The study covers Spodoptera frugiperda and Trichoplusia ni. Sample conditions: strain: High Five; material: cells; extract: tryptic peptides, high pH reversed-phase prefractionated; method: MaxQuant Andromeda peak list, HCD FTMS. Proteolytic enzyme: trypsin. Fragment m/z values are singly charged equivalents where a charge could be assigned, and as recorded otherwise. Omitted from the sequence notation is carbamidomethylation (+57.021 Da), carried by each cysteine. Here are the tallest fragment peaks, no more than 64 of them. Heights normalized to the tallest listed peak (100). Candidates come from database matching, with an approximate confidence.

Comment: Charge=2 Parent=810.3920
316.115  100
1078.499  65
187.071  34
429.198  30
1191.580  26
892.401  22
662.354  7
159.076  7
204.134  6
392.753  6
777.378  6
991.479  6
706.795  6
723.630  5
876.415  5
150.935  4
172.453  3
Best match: DAEIISVDDGTSNVGK
Estimated probability: 0.99
PTMs: none; Matched intensity: 91%; Bond coverage: 9 of 15; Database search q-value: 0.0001; Protein's organism: Trichoplusia ni; Residues whose order the peaks leave open: D1-A2, G10-V14, G15-K16
Fragment annotation:
204.13  y2
662.35  y7
777.38  y8
892.40  y9
991.48  y10
1078.50  y11
1191.58  y12
187.07  b2
316.12  b3
429.20  b4
159.08  a2